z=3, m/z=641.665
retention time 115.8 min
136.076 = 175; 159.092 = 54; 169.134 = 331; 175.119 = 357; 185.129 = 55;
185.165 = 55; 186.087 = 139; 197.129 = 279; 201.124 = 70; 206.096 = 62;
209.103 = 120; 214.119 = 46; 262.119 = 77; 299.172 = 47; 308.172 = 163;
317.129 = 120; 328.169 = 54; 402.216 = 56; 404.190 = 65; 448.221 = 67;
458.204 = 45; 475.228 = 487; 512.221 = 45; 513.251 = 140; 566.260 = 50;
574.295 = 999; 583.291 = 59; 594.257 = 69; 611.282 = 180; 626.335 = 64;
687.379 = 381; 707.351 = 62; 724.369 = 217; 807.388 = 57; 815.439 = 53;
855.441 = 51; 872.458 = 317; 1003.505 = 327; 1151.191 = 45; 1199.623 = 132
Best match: YSFNVIPVMGQIVANDR (80%); alternatively YSFNVIPVMGQLVANDR (20%)
Neutral mass: 1921.973 Da
Peak identities, assuming the first: 175.12: y1+ | 404.19: y3+ | 475.23: y4+ | 574.30: y5+ | 687.38: y6+ | 815.44: y7+ | 872.46: y8+ | 1003.51: y9+ | 1199.62: y11+ | 512.22: b4+ | 611.28: b5+ | 724.37: b6+ | 458.20: y4-NH3+ | 855.44: y8-NH3+ | 594.26: b5-NH3+ | 583.29: a5+ | 169.13: int PV-CO | 186.09: int GQ | 197.13: int PV | 214.12: int NV | 262.12: int FN | 299.17: int GQI | 317.13: int MGQ | 328.17: int PVM | 448.22: int SFNV | 513.25: int PVMGQ | 626.34: int PVMGQI | 136.08: immonium Y

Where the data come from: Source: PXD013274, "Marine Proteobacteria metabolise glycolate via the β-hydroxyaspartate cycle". Sample organism: Paracoccus denitrificans PD1222. The study asks how marine Proteobacteria assimilate glyoxylate derived from glycolate, and proposes the β-hydroxyaspartate cycle. The proteome of Paracoccus denitrificans grown on glycolate was compared with growth on succinate, with four replicate cultures per carbon source. Experimental condition: strain: PD1222; material: cells; time: mid-exponential phase; extract: SDS lysate, tryptic peptides (SP3). The proteins underwent trypsin digestion. Spectra were acquired on Q Exactive.